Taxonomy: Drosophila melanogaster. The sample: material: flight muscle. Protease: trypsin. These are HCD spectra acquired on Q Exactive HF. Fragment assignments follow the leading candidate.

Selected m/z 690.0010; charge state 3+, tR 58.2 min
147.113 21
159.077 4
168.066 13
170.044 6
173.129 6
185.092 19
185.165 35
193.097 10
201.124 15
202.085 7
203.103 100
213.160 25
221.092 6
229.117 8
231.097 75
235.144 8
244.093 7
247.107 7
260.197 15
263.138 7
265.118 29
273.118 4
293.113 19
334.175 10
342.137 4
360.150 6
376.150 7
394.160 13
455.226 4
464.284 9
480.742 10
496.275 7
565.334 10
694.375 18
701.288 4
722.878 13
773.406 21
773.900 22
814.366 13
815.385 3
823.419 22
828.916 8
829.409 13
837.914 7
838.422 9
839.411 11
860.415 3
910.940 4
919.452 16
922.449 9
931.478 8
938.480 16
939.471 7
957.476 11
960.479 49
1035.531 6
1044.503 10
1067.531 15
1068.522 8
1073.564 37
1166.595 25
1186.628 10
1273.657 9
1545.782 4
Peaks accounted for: 147.11 [y1]; 260.20 [y2]; 464.28 [y4]; 565.33 [y5]; 694.38 [y6]; 823.42 [y7]; 960.48 [y8]; 480.74 [y8 2+]; 1073.56 [y9]; 722.88 [y13 2+]; 1545.78 [y14]; 773.41 [y14 2+]; 837.91 [y15 2+]; 919.45 [y16 2+]; 231.10 [b2]; 394.16 [b3]; 828.92 [y15-H2O 2+]; 829.41 [y15-NH3 2+]; 910.94 [y16-NH3 2+]; 376.15 [b3-H2O]; 203.10 [a2]; 159.08 [internal TG]; 173.13 [internal SI-CO]; 201.12 [internal SI]; 265.12 [internal EY-CO]; 273.12 [internal TGN]; 293.11 [internal EY]; 360.15 [internal TGNS]; 838.42 [y15 2+ 13C]
Leading candidate: TEYETGNSIIHEETGFLK
Chance of being right: 0.99
PTMs: none
Calculated mass: 2066.9797 Da
Share of listed intensity explained: 60%
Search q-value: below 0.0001
Stretches of unproven order: T1-E2, G6-I9, G15-F16